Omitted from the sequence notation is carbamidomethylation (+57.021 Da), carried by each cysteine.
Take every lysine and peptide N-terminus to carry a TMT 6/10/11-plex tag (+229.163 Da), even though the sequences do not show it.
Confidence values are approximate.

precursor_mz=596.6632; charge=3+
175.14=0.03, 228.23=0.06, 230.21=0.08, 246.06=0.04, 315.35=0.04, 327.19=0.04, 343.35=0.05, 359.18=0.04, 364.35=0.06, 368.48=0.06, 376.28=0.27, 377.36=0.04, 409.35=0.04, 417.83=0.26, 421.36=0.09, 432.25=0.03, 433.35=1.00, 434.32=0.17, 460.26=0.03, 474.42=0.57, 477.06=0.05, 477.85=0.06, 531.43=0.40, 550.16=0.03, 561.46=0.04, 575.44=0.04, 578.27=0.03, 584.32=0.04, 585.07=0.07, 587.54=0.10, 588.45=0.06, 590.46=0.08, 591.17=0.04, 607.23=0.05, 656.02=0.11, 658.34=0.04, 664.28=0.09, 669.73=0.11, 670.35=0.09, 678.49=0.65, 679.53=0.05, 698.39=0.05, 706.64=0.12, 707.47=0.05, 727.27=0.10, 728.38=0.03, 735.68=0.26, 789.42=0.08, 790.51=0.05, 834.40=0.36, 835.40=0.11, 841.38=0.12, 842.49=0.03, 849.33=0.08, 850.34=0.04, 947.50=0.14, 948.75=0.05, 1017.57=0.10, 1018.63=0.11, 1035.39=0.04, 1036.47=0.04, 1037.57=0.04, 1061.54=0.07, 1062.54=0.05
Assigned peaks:
* 433.35 = y2
* 678.49 = b9++
* 474.42 = b6++
* 531.43 = b7++
* 834.40 = b5
* 376.28 = y1
* 417.83 = b5++
* 434.32 = y2 isotope
* 947.50 = b6
* 706.64 = b10++ or y10-H2O++
* 841.38 = y5
* 835.40 = b5 isotope
* 727.27 = y4
* 421.36 = y5++
* 1061.54 = b7
* 477.85 = y6++
* 607.23 = b3
* 1062.54 = b7 isotope
* 377.36 = y1 isotope
* 460.26 = b2
* 842.49 = y5 isotope
* 578.27 = y3-H2O
* 432.25 = a2
* 728.38 = y4 isotope
First choice: ETFQVLNMYGK (confidence 99%)
PTMs: only the fixed ones | Chemical formula: C76[13C]8H132N16[15N]2O22S | Theoretical neutral mass: 1786.9693 Da | Bond coverage: 7 of 10 | Protein's organism: Homo sapiens | Neutral mass: 1786.968 Da | Order taken from the database: E1-T2, Q4-V5, M8-Y9

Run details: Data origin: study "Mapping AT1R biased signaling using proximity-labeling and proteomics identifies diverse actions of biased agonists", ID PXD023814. Organism(s): Homo sapiens. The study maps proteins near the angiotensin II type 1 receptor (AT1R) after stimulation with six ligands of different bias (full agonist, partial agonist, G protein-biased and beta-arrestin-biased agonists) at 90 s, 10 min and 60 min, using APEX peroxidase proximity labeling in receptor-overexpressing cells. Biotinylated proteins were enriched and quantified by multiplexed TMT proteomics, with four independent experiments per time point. Experimental condition: material: cells (streptavidin-enriched proximity-labeled proteins); genotype: doxycycline-inducible AT1R-APEX overexpression; extract: biotin-streptavidin enrichment; method: TMT multiplexed labeling, Orbitrap. The sample was digested using trypsin. Fragmentation type: CID. Fragment tolerance: 0.5 m/z.